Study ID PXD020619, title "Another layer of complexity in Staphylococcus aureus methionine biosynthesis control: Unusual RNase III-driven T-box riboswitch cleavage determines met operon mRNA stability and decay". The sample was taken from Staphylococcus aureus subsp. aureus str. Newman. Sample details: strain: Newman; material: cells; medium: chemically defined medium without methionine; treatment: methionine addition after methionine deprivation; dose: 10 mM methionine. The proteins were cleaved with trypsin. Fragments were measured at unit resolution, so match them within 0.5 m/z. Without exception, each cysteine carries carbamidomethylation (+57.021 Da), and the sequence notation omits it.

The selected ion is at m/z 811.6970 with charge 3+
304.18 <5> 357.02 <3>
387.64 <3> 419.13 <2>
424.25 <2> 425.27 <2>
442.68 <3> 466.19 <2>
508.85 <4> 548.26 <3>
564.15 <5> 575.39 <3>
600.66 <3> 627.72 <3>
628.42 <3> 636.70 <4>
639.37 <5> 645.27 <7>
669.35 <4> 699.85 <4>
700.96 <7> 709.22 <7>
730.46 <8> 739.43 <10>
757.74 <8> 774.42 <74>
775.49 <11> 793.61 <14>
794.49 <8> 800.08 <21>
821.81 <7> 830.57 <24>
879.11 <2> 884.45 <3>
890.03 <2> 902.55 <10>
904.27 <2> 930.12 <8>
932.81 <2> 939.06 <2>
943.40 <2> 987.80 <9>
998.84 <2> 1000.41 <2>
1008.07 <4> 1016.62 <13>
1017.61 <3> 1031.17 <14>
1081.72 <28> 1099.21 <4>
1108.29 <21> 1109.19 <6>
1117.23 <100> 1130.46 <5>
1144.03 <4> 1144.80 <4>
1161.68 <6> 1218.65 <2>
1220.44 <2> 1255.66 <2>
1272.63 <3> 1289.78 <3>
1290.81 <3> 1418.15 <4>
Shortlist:
* TVATSDNKDTQQQNQPEEDER [almost certain, 99%]
Monoisotopic mass: 2432.0688 Da
Precursor mass error: +0.2 ppm
Cleavages seen: 14 of 20
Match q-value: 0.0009
Protein's organism: Staphylococcus aureus
Neutral mass: 2432.069 Da
Peak annotations:
304.18: y2
548.26: y4
575.39: b6
739.43: y19-H2O+++ or y19-NH3+++
757.74: b14-H2O++
774.42: y6
775.49: y6 isotope
800.08: y13-H2O++
830.57: b15++
879.11: b16++
884.45: y7-H2O
902.55: y7
930.12: y15++
987.80: y16++
1008.07: b18++
1016.62: y8
1017.61: y8 isotope
1031.17: y17++
1081.72: y18++
1108.29: y19-H2O++
1117.23: y19++
1161.68: b11
1272.63: y10
1289.78: b12